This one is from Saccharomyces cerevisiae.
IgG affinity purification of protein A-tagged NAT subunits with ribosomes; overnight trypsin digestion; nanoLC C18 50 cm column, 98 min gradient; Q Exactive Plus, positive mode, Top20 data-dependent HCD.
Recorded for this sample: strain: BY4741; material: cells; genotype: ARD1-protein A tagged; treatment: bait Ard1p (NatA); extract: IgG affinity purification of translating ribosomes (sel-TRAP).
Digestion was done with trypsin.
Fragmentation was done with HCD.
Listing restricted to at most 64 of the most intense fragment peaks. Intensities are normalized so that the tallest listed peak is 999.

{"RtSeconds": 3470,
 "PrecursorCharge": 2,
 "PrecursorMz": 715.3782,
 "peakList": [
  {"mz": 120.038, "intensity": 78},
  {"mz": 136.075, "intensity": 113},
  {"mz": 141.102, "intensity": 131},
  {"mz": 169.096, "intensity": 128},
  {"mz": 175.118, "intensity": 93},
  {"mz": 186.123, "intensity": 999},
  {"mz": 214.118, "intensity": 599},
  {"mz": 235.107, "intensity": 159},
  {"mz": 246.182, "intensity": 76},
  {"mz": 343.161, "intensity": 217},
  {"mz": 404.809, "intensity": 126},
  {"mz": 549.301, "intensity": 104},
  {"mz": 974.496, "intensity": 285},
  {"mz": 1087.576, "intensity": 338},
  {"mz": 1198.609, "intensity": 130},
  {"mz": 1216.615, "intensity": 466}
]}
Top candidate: NVELEELDLEVK
Certainty: fairly high
Modified residues: none
Chemical formula: C62H104N14O24
Monoisotopic mass: 1428.7348 Da
Share of listed intensity explained: 77%
Bonds covered: 4 of 11
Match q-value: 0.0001
Organism: Saccharomyces cerevisiae
Neutral mass: 1428.742 Da
Residues whose order the peaks leave open: N1-V2, E5-E10, V11-K12
Annotated peaks: 246.182 (y2), 974.496 (y8), 1087.576 (y9), 1216.615 (y10), 214.118 (b2), 343.161 (b3), 1198.609 (y10-H2O), 186.123 (a2)